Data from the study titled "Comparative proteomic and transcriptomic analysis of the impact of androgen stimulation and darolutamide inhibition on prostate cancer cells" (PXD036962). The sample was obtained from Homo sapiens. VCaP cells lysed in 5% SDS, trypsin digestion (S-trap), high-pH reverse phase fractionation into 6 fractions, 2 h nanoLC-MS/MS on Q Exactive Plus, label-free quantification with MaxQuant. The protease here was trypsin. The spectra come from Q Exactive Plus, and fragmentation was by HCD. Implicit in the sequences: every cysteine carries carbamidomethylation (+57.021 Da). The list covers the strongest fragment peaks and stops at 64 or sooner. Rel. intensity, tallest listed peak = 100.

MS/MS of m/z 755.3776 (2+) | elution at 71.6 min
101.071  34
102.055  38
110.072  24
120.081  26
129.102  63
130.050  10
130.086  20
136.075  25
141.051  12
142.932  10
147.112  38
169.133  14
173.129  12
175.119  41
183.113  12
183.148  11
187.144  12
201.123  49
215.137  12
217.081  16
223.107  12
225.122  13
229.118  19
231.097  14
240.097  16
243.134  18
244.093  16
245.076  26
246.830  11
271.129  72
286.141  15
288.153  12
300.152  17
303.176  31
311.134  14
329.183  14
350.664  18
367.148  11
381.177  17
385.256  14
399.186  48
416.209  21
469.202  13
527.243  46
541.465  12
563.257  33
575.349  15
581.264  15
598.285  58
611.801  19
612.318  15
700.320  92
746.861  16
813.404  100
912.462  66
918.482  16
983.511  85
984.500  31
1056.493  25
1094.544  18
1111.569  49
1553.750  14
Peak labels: y1+ +R 175.119, y2+ +Q 303.176, y4+ +ME 563.257, y5+ +H 700.320, y6+ +L 813.404, y7+ +V 912.462, y8+ +A 983.511, y9+ +Q 1111.569, b2+ +(+27.99)-EL 271.129, b3+ +Q 399.186, b4+ +Q 527.243, b5+ +A 598.285, y9-NH3+ 1094.544, y10-NH3++ 611.801, b3-H2O+ 381.177, b5-NH3+ 581.264, a1+ 130.050, a2+ 243.134, p-NH3++ 746.861, immonium Q 101.071, immonium E 102.055, immonium H 110.072
Assignment: (+27.99)-ELQQAVLHMEQR
Confidence: 80%